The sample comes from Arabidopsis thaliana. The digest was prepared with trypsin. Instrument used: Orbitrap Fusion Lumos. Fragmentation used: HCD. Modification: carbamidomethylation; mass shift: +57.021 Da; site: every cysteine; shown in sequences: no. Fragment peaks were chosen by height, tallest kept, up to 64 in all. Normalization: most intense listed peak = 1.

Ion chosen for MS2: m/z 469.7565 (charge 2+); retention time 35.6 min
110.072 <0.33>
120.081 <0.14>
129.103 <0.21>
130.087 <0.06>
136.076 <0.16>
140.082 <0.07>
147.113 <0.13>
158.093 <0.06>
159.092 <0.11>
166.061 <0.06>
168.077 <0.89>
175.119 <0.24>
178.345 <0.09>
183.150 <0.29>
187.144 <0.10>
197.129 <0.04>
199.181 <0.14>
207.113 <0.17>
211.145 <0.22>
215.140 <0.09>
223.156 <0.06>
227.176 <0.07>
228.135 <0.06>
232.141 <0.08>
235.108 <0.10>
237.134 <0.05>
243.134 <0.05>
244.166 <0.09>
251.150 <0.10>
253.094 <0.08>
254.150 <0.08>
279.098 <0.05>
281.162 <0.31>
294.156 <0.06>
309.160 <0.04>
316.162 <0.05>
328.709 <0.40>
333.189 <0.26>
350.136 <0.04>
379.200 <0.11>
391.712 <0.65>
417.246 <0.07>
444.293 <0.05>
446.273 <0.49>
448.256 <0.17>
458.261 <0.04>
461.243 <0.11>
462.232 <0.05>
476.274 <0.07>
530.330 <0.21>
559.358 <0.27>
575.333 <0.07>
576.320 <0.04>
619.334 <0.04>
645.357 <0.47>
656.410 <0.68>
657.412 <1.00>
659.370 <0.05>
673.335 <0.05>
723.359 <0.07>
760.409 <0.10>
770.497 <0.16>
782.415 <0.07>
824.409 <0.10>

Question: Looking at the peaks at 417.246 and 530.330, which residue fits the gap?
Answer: The match is leucine or isoleucine (L/I): gap 113.084, residue mass 113.084.

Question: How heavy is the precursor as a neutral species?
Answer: Neutral mass = 2 × (m/z − 1.00728) = 937.498 Da.

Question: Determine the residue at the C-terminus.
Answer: Arginine, R.

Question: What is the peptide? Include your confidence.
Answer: [+43.0058]-LHDLIER
Match probability: 85%

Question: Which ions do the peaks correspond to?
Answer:
| m/z | ion |
|---|---|
| 175.119 | y1+ |
| 417.246 | y3+ |
| 530.330 | y4+ |
| 645.357 | y5+ |
| 782.415 | y6+ |
| 391.712 | y6++ |
| 294.156 | b2+ |
| 158.093 | y1-NH3+ |
| 129.103 | a1+ |
| 461.243 | precursor-NH3++ |
| 110.072 | immonium H |

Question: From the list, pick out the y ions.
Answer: y1, y3, y4, y5 and y6.

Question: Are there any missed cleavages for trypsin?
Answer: It has none.

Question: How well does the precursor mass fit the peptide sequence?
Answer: theoretical_mz=469.7563; error=+0.3 ppm.